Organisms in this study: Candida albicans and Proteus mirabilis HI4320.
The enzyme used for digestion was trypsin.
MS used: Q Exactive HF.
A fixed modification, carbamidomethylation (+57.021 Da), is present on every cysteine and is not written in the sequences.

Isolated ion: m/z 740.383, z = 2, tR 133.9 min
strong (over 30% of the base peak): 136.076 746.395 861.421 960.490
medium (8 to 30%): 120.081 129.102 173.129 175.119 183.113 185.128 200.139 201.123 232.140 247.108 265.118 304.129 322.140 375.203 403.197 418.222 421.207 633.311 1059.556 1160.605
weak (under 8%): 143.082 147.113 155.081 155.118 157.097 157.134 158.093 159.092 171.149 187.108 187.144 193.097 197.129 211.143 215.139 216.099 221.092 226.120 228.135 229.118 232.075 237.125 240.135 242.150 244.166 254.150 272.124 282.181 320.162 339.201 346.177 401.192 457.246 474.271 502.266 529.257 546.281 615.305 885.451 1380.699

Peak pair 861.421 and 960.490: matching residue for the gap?
The gap comes to 99.069. The residue that fits is valine (V), residue mass 99.068.

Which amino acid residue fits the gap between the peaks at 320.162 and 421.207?
A gap of 101.045 fits threonine (T), residue mass 101.048.

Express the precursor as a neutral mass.
Take the m/z, subtract 1.00728, multiply what remains by 2, and you get 1478.751 Da.

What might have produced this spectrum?
1. VGYTVVDLSQWGR 99%

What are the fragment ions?
136.076 (Y immonium) | 960.490 (y8) | 746.395 (y6) | 861.421 (y7) | 403.197 (b4-18) | 304.129 (internal-GYT-18) | 1059.556 (y9) | 129.102 (a2) | 201.123 (internal-TV) | 173.129 (internal-TV-28) | 633.311 (y5) | 175.119 (y1) | 1160.605 (y10) | 322.140 (internal-GYT) | 247.108 (internal-YT-18) | 421.207 (b4) | 418.222 (y3) | 183.113 (internal-TV-18) | 265.118 (internal-YT) | 232.140 (y2) | 401.192 (y3-17) | 229.118 (internal-DL) | 193.097 (internal-GY-28) | 320.162 (b3) | 502.266 (b5-18) | 546.281 (y4) | 221.092 (internal-GY) | 158.093 (y1-17) | 216.099 (internal-SQ) | 157.097 (b2) | 237.125 (internal-YT-28) | 159.092 (W immonium) | 529.257 (y4-17) | 1380.699 (y12) | 615.305 (y5-18)

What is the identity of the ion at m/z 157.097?
The peak at m/z 157.097 is the ion b2, which here means the first 2 residues (VG), charge 1+.

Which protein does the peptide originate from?
Chloramphenicol acetyltransferase (cat, B4ET40, Proteus mirabilis), residues 6 to 18.

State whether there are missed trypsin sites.
None present.

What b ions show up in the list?
b2, b3 and b4.